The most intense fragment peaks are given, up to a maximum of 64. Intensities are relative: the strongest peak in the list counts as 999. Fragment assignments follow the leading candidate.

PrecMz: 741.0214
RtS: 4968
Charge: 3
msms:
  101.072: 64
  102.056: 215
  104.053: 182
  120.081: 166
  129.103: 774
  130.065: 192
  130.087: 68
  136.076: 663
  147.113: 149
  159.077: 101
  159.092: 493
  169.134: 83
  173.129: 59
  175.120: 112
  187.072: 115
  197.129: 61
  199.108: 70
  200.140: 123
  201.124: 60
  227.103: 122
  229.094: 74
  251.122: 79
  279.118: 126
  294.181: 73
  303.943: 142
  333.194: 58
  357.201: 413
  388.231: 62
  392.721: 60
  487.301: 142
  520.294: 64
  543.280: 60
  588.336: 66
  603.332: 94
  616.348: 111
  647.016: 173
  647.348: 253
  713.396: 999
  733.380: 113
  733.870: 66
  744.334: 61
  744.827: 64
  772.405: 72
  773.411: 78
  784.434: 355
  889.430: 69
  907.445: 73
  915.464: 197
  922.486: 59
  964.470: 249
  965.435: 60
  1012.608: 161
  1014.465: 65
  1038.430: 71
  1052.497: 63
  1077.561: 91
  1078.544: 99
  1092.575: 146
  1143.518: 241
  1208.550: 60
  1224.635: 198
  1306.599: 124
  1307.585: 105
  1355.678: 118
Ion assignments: 713.396 -> y6, 136.076 -> imm Y, 357.201 -> y6^2, 784.434 -> y7, 1143.518 -> b10, 102.056 -> imm E, 915.464 -> y8, 104.053 -> imm M, 120.081 -> imm F, 487.301 -> y4, 1306.599 -> b11, 200.140 -> b2, 227.103 -> int. PE, 175.120 -> y1, 616.348 -> y5, 159.077 -> int. GT, 1078.544 -> y9, 199.108 -> int. PE-CO, 1014.465 -> b9, 388.231 -> y3, 201.124 -> int. TV, 392.721 -> y7^2, 173.129 -> int. TV-CO
Peptide: KAYSFC(cam)GTVEYMAPEVVNR [0.99]
PTMs: carbamidomethylation on C6 | Monoisotopic mass: 2220.0344 Da | Share of listed intensity explained: 47% | Bonds covered: 10 of 18 | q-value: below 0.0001 | Precursor neutral mass: 2220.042 Da | Residues the ladder does not order: K1-A2, Y3-V9, V17-N18

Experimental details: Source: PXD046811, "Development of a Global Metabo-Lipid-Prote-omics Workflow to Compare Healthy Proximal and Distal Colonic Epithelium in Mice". The sample material stems from Mus musculus. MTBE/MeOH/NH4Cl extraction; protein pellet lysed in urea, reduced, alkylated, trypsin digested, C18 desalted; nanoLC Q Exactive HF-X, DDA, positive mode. Recorded for this sample: genotype: wild type; health: healthy. Protease used: trypsin. Fragmentation was carried out by HCD, with Q Exactive HF-X as the instrument.